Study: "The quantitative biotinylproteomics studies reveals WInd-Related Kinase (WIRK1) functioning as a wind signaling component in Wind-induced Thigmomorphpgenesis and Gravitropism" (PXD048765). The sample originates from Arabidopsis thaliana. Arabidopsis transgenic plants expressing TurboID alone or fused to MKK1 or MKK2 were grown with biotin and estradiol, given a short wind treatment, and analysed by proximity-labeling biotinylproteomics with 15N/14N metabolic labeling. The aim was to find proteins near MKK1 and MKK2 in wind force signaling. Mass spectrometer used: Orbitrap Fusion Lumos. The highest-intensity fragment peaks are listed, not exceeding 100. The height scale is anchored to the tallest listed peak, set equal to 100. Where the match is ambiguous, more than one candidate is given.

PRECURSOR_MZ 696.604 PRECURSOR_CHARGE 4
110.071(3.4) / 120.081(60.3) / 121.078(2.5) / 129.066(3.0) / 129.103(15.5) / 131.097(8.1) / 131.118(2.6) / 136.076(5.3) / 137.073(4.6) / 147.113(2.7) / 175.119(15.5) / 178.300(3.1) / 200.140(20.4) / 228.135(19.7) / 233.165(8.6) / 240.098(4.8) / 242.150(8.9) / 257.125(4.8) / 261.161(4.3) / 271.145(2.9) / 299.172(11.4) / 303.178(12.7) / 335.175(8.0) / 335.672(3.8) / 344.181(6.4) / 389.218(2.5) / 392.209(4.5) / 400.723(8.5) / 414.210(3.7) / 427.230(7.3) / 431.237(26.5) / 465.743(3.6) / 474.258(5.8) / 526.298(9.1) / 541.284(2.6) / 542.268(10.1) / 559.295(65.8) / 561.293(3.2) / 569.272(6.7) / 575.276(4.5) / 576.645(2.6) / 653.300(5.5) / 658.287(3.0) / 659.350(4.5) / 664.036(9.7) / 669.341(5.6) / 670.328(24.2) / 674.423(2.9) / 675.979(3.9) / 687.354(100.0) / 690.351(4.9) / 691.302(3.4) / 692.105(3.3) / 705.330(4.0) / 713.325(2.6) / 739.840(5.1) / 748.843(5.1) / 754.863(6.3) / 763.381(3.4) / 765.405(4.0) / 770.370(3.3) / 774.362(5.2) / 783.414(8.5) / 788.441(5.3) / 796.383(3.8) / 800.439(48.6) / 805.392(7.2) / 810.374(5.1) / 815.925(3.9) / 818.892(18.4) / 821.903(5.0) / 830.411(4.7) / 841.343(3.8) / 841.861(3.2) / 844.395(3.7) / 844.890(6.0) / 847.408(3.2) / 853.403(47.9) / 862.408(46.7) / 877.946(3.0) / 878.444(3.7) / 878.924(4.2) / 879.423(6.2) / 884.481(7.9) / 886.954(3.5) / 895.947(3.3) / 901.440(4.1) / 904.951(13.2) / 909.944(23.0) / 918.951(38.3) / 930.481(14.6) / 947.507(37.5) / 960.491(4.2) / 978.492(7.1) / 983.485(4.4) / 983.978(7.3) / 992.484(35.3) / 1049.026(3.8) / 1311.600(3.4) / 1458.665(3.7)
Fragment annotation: 175.12 y1, 303.18 y2, 431.24 y3, 559.30 y4, 687.35 y5, 344.18 y5^2, 800.44 y6, 400.72 y6^2, 947.51 y7, 474.26 y7^2, 228.14 b2, 299.17 b3, 427.23 b4, 526.30 b5, 930.48 b8, 465.74 b8^2, 754.86 b13^2, 818.89 b14^2, 862.41 b15^2, 575.28 b15^3, 918.95 b16^2, 992.48 b17^2, 1049.03 b18^2, 414.21 y3-17, 541.28 y4-18, 542.27 y4-17, 670.33 y5-17, 783.41 b7-18, 392.21 b7-18^2, 810.37 b14-17^2, 853.40 b15-18^2, 909.94 b16-18^2, 983.49 b17-18^2, 983.98 b17-17^2, 200.14 a2, 692.11 parent-18^4, 233.17 internal-LF-28, 242.15 internal-LQ, 257.13 internal-QQ, 261.16 internal-LF, 389.22 internal-FLQ, 110.07 immonium H, 120.08 immonium F
Proposed peptide: NLAQVKM(+15.99)EPQHSEQSLFLQQQQR
Est. probability: 99%
Modified residues: oxidation on M7; Share of listed intensity explained: 75%; Cleavages seen: 15 of 22; Protein: Transcriptional corepressor SEUSS (SEU, Q8W234); Position in protein: 211-233; Order taken from the database: N1-L2, K6-E8, P9-E13